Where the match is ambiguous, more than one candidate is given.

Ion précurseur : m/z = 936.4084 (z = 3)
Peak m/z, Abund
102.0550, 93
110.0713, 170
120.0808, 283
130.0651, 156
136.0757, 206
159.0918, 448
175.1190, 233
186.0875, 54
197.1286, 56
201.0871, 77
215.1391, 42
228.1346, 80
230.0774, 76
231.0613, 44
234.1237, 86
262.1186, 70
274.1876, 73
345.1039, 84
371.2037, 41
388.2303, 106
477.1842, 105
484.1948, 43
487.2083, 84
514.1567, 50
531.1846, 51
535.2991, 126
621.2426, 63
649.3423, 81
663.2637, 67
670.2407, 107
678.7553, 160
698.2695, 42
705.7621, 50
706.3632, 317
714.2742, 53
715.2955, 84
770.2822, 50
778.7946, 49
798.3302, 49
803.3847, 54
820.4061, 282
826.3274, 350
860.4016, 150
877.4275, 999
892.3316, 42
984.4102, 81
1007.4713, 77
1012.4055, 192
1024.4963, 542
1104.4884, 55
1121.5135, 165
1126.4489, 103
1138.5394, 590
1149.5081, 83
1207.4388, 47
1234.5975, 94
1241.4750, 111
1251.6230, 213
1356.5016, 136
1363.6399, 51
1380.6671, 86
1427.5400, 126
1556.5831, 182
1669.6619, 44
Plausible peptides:
1. YWHD(-18.01)GGQWNDDAELNFGNGNFNVR (0.85)
Molecular formula: C125H163N37O39
Calculated mass: 2806.1909 Da
Mass error: +4.4 ppm
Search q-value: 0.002
Stretches of unproven order: Y1-H3, D4-G6
Ion assignments:
* 102.0550 = E immonium
* 110.0713 = H immonium
* 120.0808 = F immonium
* 136.0757 = Y immonium
* 159.0918 = W immonium
* 175.1190 = y1
* 186.0875 = internal GQ
* 201.0871 = internal AE
* 228.1346 = internal LN
* 230.0774 = internal ND
* 231.0613 = internal DD
* 234.1237 = internal NF-CO
* 262.1186 = internal NF
* 274.1876 = y2
* 345.1039 = internal NDD
* 371.2037 = y3-NH3
* 388.2303 = y3
* 487.2083 = b3
* 531.1846 = internal WNDD
* 535.2991 = y4
* 621.2426 = b10²⁺
* 649.3423 = y5
* 670.2407 = b11-NH3²⁺
* 678.7553 = b11²⁺
* 698.2695 = b6
* 705.7621 = b12-NH3²⁺
* 706.3632 = y6
* 714.2742 = b12²⁺
* 770.2822 = b13-NH3²⁺
* 778.7946 = b13²⁺
* 798.3302 = a7
* 803.3847 = y7-NH3
* 820.4061 = y7
* 826.3274 = b7
* 860.4016 = y8-NH3
* 877.4275 = y8
* 984.4102 = a8
* 1007.4713 = y9-NH3
* 1012.4055 = b8
* 1024.4963 = y9
* 1121.5135 = y10-NH3
* 1126.4489 = b9
* 1138.5394 = y10
* 1234.5975 = y11-NH3
* 1241.4750 = b10
* 1251.6230 = y11
* 1356.5016 = b11
* 1363.6399 = y12-NH3
* 1380.6671 = y12
* 1427.5400 = b12
* 1556.5831 = b13
* 1669.6619 = b14

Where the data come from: Enzyme used for proteolysis: trypsin. Fragmentation type: HCD.